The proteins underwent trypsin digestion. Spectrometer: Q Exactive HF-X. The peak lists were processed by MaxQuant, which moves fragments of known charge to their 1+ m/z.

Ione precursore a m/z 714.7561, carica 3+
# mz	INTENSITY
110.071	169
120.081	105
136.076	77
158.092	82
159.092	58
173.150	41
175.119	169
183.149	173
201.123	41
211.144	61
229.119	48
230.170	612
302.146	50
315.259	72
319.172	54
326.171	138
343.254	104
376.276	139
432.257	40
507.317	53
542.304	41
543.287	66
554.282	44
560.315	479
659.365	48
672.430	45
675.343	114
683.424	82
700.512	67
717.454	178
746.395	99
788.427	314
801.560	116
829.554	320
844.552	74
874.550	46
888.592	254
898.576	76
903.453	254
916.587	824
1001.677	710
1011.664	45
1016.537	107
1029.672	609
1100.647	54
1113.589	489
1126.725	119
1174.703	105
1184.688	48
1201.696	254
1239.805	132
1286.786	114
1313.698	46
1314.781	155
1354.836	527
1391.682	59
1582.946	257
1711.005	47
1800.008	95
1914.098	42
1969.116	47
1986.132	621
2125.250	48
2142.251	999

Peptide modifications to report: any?
Yes, as follows: a TMT 6/10/11-plex tag on the N-terminus and a TMT 6/10/11-plex tag on K2.

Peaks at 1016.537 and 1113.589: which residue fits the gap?
Taking the difference yields 97.052, in agreement with proline (P), residue mass 97.053.

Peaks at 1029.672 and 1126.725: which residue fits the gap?
A difference of 97.053 is observed; it matches proline (P), residue mass 97.053.

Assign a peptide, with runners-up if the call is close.
(tmt)-IK(tmt)ESLPIDIDQLSGR - secure, 99%

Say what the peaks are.
175.119 (y1) | 319.172 (y3) | 432.257 (y4) | 560.315 (y5) | 675.343 (y6) | 788.427 (y7) | 903.453 (y8) | 1016.537 (y9) | 1113.589 (y10) | 1313.698 (y12) | 1800.008 (y14) | 343.254 (b1) | 700.512 (b2) | 829.554 (b3) | 916.587 (b4) | 1029.672 (b5) | 1126.725 (b6) | 1239.805 (b7) | 1354.836 (b8) | 1582.946 (b10) | 1711.005 (b11) | 158.092 (y1-NH3) | 302.146 (y3-NH3) | 542.304 (y5-H2O) | 543.287 (y5-NH3) | 898.576 (b4-H2O) | 1011.664 (b5-H2O) | 315.259 (a1) | 801.560 (a3) | 888.592 (a4) | 1001.677 (a5) | 2142.251 (prec) | 183.149 (int. LP-CO) | 201.123 (int. SL) | 211.144 (int. LP) | 229.119 (int. ID) | 326.171 (int. PID) | 554.282 (int. PIDID) | 230.170 (whole tag)

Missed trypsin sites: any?
Uncut after K2; total 1.

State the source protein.
Oxidation resistance protein 1 (OXR1, Q8N573), residues 282 to 296.

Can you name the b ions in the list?
b1, b2, b3, b4, b5, b6, b7, b8, b10 and b11.